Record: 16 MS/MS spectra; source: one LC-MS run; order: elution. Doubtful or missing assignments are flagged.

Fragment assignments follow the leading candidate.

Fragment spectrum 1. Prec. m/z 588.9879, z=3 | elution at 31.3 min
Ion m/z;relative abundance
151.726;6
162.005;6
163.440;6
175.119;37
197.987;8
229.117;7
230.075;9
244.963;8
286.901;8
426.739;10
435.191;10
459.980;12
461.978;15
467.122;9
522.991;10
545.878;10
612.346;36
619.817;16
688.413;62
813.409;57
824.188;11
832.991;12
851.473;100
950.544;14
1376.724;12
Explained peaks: y1 at 175.119, y6 at 688.413, y7 at 851.473, y8 at 950.544, b8 at 813.409, internal VE at 229.117, internal ND at 230.075
Peptide call: KVVEAGNDVYGNTIKR picked at isotope +2 0.90
Modified residues: none
Share of listed intensity explained: 58%
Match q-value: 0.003
Neutral mass: 1763.942 Da (M+2 peak)

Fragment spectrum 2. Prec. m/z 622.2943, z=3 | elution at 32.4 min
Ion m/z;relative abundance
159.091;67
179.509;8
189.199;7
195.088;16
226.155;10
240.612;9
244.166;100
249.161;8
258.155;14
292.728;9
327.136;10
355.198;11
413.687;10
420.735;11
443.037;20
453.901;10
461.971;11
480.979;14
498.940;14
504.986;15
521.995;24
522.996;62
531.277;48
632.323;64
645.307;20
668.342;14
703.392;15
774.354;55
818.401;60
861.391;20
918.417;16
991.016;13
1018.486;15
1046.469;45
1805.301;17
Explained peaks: y2 at 244.166, y5 at 531.277, y6 at 632.323, y7 at 818.401, b2 at 258.155, b5 at 645.307, b6 at 774.354, b7 at 861.391, b8 at 918.417, b9 at 1046.469, y2-H2O at 226.155, y3-H2O at 355.198, imm W at 159.091
Peptide call: TRVC(cam)QESGQWTGTEPK picked at isotope +1 0.99
Modified residues: carbamidomethylation on C4
Share of listed intensity explained: 62%
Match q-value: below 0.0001
Neutral mass: 1863.861 Da (M+1 peak)

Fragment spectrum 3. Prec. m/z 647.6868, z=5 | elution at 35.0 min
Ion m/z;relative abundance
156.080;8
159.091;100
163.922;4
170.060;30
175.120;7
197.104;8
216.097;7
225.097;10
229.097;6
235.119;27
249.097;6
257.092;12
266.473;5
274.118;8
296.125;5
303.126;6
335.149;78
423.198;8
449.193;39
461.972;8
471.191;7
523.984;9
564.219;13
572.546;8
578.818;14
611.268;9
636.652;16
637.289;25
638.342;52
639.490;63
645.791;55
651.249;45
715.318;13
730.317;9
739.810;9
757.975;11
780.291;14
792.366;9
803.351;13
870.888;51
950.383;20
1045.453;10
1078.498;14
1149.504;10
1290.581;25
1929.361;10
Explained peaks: y1 at 175.120, y2 at 335.149, y3 at 449.193, y3++ at 225.097, y4 at 564.219, y5 at 651.249, y6 at 780.291, y8 at 950.383, y9 at 1078.498, y11 at 1290.581, y11++ at 645.791, y15++ at 870.888, b2 at 274.118, y11-NH3++ at 637.289, b4-H2O at 471.191, internal SQ at 216.097, internal PH at 235.119, imm W at 159.091
Peptide call: WSSQSPHQHASFNPESHPDKGLESN(deam)NC(cam)R 0.50 / WSSQSPHQHASFNPESHPDKGLESNN(deam)C(cam)R 0.40
Neutral mass: 3233.398 Da

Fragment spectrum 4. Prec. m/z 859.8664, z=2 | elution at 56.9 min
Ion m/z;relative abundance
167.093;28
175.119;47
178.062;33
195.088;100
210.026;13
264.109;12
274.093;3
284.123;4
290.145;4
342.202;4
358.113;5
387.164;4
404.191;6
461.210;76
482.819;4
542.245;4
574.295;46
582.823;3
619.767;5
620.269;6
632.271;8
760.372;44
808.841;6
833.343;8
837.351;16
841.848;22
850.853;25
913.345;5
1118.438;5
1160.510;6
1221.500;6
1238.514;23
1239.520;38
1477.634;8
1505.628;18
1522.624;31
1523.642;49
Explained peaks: y1 at 175.119, y2 at 290.145, y3 at 404.191, y4 at 461.210, y5 at 574.295, y6 at 760.372, y3-NH3 at 387.164, internal PGE at 284.123
Peptide call: HC(cam)NTPGEYWLGNDR 0.80
Neutral mass: 1717.718 Da

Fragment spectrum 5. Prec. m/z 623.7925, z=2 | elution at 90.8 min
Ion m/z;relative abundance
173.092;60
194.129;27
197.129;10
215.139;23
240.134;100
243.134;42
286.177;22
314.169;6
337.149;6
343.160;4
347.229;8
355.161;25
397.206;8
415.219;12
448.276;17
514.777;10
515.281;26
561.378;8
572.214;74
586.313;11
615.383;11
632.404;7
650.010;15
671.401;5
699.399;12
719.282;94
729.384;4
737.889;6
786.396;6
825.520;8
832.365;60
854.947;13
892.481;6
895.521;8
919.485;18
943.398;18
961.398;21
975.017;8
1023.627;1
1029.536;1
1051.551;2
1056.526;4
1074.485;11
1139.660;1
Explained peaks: y8 at 832.365, y9 at 961.398, y10 at 1074.485, b2 at 173.092, b3 at 286.177, b4 at 415.219, y9-H2O at 943.398, b4-H2O at 397.206, internal ALE at 314.169
Peptide call: TALEGQEDIEAA 0.60
Neutral mass: 1245.570 Da

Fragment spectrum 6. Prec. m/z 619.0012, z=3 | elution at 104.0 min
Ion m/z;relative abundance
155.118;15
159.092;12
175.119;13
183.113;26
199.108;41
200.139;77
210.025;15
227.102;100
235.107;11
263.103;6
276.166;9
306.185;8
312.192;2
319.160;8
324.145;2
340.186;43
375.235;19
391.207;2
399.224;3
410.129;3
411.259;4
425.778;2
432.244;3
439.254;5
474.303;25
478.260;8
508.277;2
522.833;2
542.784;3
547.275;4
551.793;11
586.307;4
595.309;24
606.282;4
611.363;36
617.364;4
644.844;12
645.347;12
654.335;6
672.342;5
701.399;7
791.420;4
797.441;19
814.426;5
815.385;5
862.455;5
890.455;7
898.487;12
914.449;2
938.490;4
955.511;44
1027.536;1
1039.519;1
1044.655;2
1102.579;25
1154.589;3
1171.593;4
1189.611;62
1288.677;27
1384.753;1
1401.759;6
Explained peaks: y1 at 175.119, y2 at 276.166, y3 at 375.235, y4 at 474.303, y5 at 611.363, y5++ at 306.185, y6 at 797.441, y6++ at 399.224, y7 at 898.487, y8 at 955.511, y8++ at 478.260, y9 at 1102.579, y9++ at 551.793, y10 at 1189.611, y10++ at 595.309, y11 at 1288.677, y11++ at 644.844, y12 at 1401.759, y14++ at 814.426, y8-NH3 at 938.490, y9-H2O++ at 542.784, y10-H2O at 1171.593, y10-H2O++ at 586.307, y15-NH3++ at 862.455, a2 at 200.139, internal PE-CO at 199.108, internal PE at 227.102, internal SF at 235.107, internal WH at 324.145, internal LPE at 340.186, internal PEIV at 439.254, imm W at 159.092, y11++ 13C at 645.347
Peptide call: NLPEIVSFGTWHVVTR 0.99
Modified residues: none
Share of listed intensity explained: 83%
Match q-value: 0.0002
Neutral mass: 1853.982 Da

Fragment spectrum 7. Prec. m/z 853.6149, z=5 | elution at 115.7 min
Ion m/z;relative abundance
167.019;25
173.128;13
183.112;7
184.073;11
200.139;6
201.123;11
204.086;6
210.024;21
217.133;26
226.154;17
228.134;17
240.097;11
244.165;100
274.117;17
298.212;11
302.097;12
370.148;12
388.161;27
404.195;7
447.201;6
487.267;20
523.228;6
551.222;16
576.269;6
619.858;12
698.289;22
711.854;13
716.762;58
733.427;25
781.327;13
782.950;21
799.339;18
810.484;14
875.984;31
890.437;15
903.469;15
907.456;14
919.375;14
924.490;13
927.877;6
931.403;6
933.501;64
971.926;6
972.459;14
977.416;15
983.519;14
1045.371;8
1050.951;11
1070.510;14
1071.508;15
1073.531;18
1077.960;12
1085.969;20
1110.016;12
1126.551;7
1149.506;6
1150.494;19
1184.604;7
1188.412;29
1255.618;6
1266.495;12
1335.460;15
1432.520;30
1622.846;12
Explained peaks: y2 at 244.165, y11++ at 619.858, y13++ at 733.427, y14++ at 782.950, y16++ at 875.984, y17++ at 933.501, b3 at 388.161, b4 at 551.222, b5 at 698.289, b6 at 799.339, b19++ at 1149.506, y2-H2O at 226.154, y17-H2O++ at 924.490, b3-H2O at 370.148, b6-H2O at 781.327, a4 at 523.228, internal N(deam)GE at 302.097
Peptide call: YSHYFTMDNGEQEIHVFAQVN(deam)GEVNLDALREPISIPK picked at isotope +2 0.85
Modified residues: deamidation on N21
Share of listed intensity explained: 38%
Neutral mass: 4263.038 Da (M+2 peak)

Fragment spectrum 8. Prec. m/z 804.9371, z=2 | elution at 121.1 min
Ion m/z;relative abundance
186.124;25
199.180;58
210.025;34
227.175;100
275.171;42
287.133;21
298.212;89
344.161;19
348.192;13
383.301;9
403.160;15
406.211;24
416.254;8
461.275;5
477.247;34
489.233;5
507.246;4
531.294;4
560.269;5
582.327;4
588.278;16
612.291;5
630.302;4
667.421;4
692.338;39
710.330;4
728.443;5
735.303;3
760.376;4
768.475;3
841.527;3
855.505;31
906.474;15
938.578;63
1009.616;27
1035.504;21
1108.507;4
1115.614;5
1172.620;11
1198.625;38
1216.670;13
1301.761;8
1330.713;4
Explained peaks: y2 at 275.171, y3 at 406.211, y4 at 477.247, y6 at 692.338, y8 at 906.474, y9 at 1035.504, b2 at 227.175, b3 at 298.212, y5-NH3 at 588.278, a2 at 199.180, internal SQA at 287.133, internal ALY at 348.192, internal LALY at 461.275, internal LYET at 507.246
Peptide call: LLALYETISQAMK(cam)A 0.70
Neutral mass: 1607.860 Da

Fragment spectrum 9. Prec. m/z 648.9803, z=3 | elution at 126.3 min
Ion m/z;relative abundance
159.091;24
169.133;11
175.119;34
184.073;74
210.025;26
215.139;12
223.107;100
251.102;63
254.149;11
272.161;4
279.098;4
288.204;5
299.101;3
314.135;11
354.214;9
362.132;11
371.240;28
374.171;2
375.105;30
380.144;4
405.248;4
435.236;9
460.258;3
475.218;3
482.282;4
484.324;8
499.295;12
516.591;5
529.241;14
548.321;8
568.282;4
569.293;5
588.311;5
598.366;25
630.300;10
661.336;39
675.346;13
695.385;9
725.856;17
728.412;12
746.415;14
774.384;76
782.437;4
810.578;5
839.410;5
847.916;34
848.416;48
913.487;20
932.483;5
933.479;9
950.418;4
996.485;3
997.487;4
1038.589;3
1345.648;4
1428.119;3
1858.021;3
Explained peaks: y1 at 175.119, y3 at 371.240, y4 at 499.295, y5 at 598.366, y10++ at 661.336, y11++ at 725.856, y12++ at 774.384, y12+++ at 516.591, y13++ at 847.916, b2 at 251.102, y3-NH3 at 354.214, y13-NH3++ at 839.410, a2 at 223.107, internal PES at 314.135, internal FPE at 374.171, imm W at 159.091, y13++ 13C at 848.416
Peptide call: SYFPESWLWEVQPVR + a sodium ion in place of a proton (+21.982 Da) (site open) 0.90
Neutral mass: 1943.919 Da

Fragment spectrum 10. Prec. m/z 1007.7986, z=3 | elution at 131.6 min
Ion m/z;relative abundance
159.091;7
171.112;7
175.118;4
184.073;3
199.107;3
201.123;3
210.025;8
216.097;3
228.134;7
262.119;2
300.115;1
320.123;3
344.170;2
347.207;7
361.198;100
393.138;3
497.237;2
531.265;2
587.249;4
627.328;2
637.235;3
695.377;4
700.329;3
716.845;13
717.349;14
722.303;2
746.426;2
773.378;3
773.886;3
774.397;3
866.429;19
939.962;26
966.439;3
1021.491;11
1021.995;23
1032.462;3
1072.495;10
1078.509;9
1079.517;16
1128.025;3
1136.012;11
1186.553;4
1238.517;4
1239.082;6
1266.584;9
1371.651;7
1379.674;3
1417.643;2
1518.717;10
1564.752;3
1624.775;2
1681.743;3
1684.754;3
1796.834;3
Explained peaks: y1 at 175.118, y6 at 774.397, y12++ at 716.845, y17++ at 1021.491, b2 at 201.123, y5-H2O at 627.328, imm W at 159.091, y12++ 13C at 717.349, y17++ 13C at 1021.995
Peptide call: SLN(deam)PPM(ox)FSSPFHMPSIWGQSERANER picked at isotope +2 0.30
Neutral mass: 3020.374 Da (M+2 peak)

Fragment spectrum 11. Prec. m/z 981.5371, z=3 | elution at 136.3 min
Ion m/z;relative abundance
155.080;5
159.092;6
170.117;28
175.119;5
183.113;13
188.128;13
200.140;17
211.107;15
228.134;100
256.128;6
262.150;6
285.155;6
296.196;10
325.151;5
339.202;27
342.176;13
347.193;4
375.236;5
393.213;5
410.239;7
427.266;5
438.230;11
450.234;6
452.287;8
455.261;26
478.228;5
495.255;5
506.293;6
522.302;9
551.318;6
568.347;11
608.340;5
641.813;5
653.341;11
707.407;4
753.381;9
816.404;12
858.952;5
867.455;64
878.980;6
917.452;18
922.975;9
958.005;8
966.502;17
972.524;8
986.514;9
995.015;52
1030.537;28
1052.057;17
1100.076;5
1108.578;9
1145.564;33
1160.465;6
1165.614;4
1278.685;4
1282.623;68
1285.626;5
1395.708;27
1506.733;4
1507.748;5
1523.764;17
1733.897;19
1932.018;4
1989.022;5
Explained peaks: y1 at 175.119, y9 at 1108.578, y13 at 1523.764, b4 at 339.202, y13-NH3 at 1506.733, y13-H2O++ at 753.381, y13-NH3 13C at 1507.748
Peptide call: AGIPKGVINIVPGSGGMVGQRLSDHPDIR picked at isotope +2 0.45 / NLQSLRLDANQIASVPESSFRGLASLR 0.10
Neutral mass: 2941.589 Da (M+2 peak)

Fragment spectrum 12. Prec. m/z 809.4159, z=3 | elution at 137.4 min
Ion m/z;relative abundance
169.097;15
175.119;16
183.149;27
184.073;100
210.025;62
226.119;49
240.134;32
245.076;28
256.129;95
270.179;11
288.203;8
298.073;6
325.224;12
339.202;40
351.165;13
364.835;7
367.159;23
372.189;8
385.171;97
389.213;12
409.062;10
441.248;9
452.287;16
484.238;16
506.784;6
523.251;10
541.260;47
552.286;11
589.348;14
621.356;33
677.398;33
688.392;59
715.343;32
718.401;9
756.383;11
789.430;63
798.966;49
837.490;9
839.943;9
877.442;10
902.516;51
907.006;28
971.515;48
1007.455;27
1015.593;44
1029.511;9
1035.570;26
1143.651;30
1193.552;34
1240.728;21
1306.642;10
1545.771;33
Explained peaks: y3 at 389.213, y4 at 552.286, y5 at 715.343, y7 at 1007.455, y9 at 1193.552, y10 at 1306.642, y13 at 1545.771, b2 at 256.129, b3 at 385.171, b4 at 484.238, b5 at 541.260, y3-NH3 at 372.189, b3-H2O at 367.159, b5-H2O at 523.251, internal PAA at 240.134, internal GVL at 270.179, internal LQP at 339.202
Peptide call: (fo)-VQEVGVLQPAAISVYEYYNQK 0.90
Modified residues: formylation on the N-terminus
Share of listed intensity explained: 36%
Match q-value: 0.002
Neutral mass: 2425.226 Da

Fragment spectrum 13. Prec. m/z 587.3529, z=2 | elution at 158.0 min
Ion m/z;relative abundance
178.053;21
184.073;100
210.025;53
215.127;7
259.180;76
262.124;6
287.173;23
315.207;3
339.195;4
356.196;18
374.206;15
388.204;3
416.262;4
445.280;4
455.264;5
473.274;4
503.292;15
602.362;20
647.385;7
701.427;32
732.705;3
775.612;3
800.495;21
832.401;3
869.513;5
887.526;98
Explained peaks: y4 at 416.262, y5 at 503.292, y6 at 602.362, y7 at 701.427, y8 at 800.495, y9 at 887.526, b2 at 287.173, b3 at 374.206, b4 at 473.274, y9-H2O at 869.513, b3-H2O at 356.196, b4-H2O at 455.264, a2 at 259.180, a4 at 445.280
Peptide call: (+26)-FLSVVVSALGR 0.75
Neutral mass: 1172.691 Da

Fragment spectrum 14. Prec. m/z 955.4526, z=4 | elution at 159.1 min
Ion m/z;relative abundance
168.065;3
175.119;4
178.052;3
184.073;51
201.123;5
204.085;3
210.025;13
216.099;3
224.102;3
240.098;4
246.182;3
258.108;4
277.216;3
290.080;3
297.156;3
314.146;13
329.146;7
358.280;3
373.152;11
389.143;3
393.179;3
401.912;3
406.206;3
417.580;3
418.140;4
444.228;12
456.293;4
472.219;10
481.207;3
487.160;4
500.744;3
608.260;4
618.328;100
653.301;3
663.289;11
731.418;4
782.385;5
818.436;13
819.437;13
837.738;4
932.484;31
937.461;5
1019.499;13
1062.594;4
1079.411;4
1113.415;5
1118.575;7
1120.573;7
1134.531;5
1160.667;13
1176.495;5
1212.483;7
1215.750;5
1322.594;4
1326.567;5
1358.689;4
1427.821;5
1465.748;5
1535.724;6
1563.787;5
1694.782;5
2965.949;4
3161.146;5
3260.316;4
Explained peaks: y2 at 246.182, y6 at 618.328, y7 at 731.418, y8 at 818.436, y9 at 932.484, y11 at 1118.575, y14 at 1535.724, b11 at 1113.415, b12 at 1212.483, y13-NH3 at 1358.689, internal QEA at 329.146, internal PGSM at 373.152, internal C(cam)EQ at 418.140, internal IAMQ at 444.228, internal PGSMV at 472.219, y8 13C at 819.437
Peptide call: GSDNDASM(ox)TAFVLIAMQEASLLC(cam)EQSVNSLPGSMVK picked at isotope +2 0.90
Modified residues: oxidation on M8 and carbamidomethylation on C23
Share of listed intensity explained: 46%
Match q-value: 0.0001
Neutral mass: 3817.781 Da (M+2 peak)

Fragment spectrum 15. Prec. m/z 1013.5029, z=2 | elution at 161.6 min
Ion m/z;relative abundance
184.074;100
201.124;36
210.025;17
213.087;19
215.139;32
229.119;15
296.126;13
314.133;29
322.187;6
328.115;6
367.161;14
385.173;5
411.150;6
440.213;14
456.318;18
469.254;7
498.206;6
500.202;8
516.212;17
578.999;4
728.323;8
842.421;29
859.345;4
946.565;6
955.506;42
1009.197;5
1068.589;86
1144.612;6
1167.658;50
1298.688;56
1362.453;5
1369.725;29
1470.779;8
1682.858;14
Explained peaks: y2 at 322.187, y3 at 469.254, y6 at 842.421, y7 at 955.506, y8 at 1068.589, y9 at 1167.658, y10 at 1298.688, y11 at 1369.725, y12 at 1470.779, y14 at 1682.858, b2 at 229.119, b8 at 859.345, a2 at 201.124, internal DP at 213.087, internal PDT-H2O at 296.126, internal PDT at 314.133, internal DPD at 328.115, internal PDTA at 385.173, internal PDTAM at 516.212
Peptide call: DLDPDTAMVLIN(-nh3)YIFFR 0.70
Neutral mass: 2024.991 Da

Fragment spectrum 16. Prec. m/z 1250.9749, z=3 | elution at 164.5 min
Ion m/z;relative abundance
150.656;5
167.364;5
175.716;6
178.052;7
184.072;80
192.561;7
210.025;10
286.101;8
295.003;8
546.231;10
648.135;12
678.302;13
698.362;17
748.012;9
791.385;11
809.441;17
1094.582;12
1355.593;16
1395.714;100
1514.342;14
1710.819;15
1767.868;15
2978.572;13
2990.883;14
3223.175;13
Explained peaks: y7 at 809.441, y10 at 1094.582, y13 at 1395.714, y13++ at 698.362, b5 at 546.231, b12 at 1355.593, b3-H2O at 286.101
Peptide call: TDSLEVEMTSYVLLALLSGPSM(ox)PGFGLDYSTAIVR picked at isotope +2 0.55
Neutral mass: 3749.903 Da (M+2 peak)

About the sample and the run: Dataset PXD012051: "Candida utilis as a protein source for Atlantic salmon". The material is from Salmo salar. Recorded for this sample: material: blood plasma. Digest: trypsin. The measurements were made on Q Exactive.